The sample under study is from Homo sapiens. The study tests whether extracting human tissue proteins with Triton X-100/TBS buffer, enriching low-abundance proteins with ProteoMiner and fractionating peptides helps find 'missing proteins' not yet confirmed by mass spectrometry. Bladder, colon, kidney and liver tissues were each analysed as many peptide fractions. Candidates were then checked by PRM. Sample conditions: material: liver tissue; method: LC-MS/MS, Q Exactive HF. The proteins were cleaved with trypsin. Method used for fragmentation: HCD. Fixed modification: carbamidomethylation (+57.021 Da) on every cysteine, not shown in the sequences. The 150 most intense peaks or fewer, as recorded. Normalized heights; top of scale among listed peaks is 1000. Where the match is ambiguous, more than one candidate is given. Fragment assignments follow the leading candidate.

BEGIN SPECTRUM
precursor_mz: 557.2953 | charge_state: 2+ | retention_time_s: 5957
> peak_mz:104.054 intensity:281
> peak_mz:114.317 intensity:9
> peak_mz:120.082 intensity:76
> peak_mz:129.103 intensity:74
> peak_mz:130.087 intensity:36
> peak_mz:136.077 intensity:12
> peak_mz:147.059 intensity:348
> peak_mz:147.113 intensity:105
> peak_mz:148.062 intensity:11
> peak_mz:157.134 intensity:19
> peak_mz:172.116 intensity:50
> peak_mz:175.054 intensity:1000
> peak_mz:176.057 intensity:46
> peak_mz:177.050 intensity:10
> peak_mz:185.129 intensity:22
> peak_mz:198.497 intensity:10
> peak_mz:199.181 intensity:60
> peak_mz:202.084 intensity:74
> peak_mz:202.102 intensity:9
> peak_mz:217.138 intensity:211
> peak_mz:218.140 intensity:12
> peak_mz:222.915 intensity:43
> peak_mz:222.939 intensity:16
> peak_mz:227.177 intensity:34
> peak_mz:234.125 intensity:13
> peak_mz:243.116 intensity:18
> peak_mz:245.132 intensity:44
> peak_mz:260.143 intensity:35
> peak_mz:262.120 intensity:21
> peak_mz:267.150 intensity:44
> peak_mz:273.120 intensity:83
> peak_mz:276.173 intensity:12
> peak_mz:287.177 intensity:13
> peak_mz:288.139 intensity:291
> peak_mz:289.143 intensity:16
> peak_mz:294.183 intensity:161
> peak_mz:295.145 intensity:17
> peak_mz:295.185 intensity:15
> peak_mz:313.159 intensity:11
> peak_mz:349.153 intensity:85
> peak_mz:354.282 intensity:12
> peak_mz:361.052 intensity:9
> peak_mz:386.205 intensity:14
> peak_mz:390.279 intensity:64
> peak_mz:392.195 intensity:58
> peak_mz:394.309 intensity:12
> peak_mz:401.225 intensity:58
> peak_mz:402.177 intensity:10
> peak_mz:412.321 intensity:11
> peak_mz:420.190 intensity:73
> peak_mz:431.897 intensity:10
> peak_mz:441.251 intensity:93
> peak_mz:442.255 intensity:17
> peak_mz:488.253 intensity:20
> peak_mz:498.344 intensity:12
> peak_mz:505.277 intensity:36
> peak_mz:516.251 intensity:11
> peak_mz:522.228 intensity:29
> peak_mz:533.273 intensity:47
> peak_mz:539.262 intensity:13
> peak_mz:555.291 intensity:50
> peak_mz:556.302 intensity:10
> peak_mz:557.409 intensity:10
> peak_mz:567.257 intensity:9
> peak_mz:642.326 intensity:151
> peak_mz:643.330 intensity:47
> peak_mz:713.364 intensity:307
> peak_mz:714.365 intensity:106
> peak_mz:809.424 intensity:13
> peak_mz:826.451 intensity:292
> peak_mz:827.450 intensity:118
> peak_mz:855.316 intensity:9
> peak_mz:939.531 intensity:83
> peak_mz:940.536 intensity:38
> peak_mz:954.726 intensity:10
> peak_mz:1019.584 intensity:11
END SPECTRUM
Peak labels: [(175.054, "b1"), (147.059, "a1"), (713.364, "y6"), (826.451, "y7"), (288.139, "b2"), (104.054, "imm M"), (294.183, "y2"), (642.326, "y5"), (827.450, "y7 M+1"), (714.365, "y6 M+1"), (147.113, "y1"), (441.251, "y3"), (349.153, "int. SNF"), (939.531, "y8"), (273.120, "int. ASN"), (120.082, "imm F"), (129.103, "y1-H2O"), (202.084, "int. SN"), (420.190, "int. ASNF"), (199.181, "int. IL-CO"), (401.225, "b3"), (555.291, "y4"), (643.330, "y5 M+1"), (176.057, "b1 M+1"), (267.150, "int. FF-CO"), (940.536, "y8 M+1"), (130.087, "y1-NH3"), (260.143, "a2"), (227.177, "int. IL"), (185.129, "int. LA"), (262.120, "int. NF"), (157.134, "int. LA-CO"), (442.255, "y3 M+1"), (295.145, "int. FF"), (289.143, "b2 M+1"), (295.185, "y2 M+1"), (386.205, "int. LASN"), (809.424, "y7-NH3"), (234.125, "int. NF-CO"), (276.173, "y2-H2O"), (148.062, "a1 M+1")]
Candidate: (carb)-MILASNFFK
Conf.: high
Modified residues: carbamylation on the N-terminus; Bonds covered: 8 of 8; Source protein: Cytosolic 10-formyltetrahydrofolate dehydrogenase (ALDH1L1, O75891); Position in protein: 299-307; Species: Homo sapiens